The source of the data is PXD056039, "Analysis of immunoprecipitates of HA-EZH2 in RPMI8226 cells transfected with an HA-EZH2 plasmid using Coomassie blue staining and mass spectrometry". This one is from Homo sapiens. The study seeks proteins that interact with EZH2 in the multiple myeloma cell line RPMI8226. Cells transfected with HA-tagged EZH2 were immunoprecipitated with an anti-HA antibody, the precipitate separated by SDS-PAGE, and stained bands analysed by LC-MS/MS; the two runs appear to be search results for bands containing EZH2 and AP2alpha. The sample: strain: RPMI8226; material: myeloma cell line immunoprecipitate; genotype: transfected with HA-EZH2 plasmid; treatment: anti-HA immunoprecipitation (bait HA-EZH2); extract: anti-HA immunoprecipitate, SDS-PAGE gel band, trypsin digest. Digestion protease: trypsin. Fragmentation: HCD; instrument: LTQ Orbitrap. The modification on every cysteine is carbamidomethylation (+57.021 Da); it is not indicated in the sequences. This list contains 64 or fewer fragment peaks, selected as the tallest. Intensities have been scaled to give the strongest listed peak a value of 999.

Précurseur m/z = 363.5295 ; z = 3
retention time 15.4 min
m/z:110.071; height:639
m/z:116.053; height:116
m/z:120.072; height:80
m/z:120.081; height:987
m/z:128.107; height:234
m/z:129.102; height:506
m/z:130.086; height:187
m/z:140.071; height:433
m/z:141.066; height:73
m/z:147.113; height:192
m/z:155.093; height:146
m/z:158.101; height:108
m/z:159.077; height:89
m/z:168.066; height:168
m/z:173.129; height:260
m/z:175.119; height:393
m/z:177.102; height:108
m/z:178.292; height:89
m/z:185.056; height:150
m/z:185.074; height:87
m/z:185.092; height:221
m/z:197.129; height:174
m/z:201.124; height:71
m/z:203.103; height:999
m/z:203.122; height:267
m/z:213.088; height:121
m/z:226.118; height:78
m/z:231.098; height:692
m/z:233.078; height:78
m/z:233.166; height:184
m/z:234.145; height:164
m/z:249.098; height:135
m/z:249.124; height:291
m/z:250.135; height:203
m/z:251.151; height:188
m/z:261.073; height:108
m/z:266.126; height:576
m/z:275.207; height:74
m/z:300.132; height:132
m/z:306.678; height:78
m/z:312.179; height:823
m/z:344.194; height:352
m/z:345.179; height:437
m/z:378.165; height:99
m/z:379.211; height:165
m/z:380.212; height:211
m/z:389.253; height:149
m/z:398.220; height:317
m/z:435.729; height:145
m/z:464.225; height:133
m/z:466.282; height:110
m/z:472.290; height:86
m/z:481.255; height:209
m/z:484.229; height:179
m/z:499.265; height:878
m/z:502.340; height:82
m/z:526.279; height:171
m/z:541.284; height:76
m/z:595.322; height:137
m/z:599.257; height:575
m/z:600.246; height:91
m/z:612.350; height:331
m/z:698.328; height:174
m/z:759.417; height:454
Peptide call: VTEFLHQSK, 99%
Calculated mass: 1087.5662 Da
Precursor error: +0.4 ppm
Explained intensity: 44%
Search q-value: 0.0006
Protein: Progesterone-induced-blocking factor 1 (PIBF1, Q8WXW3)
Organism: Homo sapiens
Observed mass: 1087.567 Da
Order taken from the database: V1-T2, H6-Q7
Peak identities: 147.113 -> y1, 234.145 -> y2, 499.265 -> y4, 250.135 -> y4 2+, 612.350 -> y5, 306.678 -> y5 2+, 759.417 -> y6, 380.212 -> y6 2+, 201.124 -> b2, 129.102 -> y1-H2O, 130.086 -> y1-NH3, 344.194 -> y3-H2O, 345.179 -> y3-NH3, 481.255 -> y4-H2O, 595.322 -> y5-NH3, 435.729 -> y7-H2O 2+, 173.129 -> a2, 378.165 -> internal-TEF, 379.211 -> internal-LHQ, 398.220 -> internal-FLH, 526.279 -> internal-FLHQ, 110.071 -> immonium H, 120.081 -> immonium F